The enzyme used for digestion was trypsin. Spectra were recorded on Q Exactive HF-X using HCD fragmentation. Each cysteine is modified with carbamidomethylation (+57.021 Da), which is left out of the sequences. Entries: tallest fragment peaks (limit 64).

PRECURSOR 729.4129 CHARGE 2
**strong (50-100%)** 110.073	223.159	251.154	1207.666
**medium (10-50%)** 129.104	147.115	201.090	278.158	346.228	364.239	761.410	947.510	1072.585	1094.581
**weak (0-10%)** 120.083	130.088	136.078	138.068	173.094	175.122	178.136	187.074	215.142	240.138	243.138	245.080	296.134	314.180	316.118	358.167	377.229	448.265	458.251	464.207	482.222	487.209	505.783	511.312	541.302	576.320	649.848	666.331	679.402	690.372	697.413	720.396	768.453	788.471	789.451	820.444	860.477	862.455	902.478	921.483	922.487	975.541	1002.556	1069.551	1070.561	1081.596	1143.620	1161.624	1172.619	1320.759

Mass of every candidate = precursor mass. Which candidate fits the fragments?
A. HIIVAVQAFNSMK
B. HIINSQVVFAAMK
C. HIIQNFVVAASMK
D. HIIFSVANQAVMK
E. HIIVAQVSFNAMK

The answer is D. Matching the b and y ions to the spectrum gives 7 for A, 7 for B, 7 for C, 20 for D and 7 for E.

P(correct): 99%
What each peak is:
a2+: 223.16
b2+: 251.15
imm H: 110.07
y11+: 1207.67
b3-H2O+: 346.23
y10+: 1094.58
b3+: 364.24
y1-H2O+: 129.10
y9+: 947.51
y1+: 147.12
y2+: 278.16
y7+: 761.41
y6+: 690.37
b10++: 541.30
y12+: 1320.76
b9++: 505.78
b4+: 511.31
imm F: 120.08
y4+: 448.27
b10+: 1081.60
y5+: 576.32
y3+: 377.23
y8+: 860.48
b6-H2O+: 679.40
b7+: 768.45
y1-NH3+: 130.09
b6+: 697.41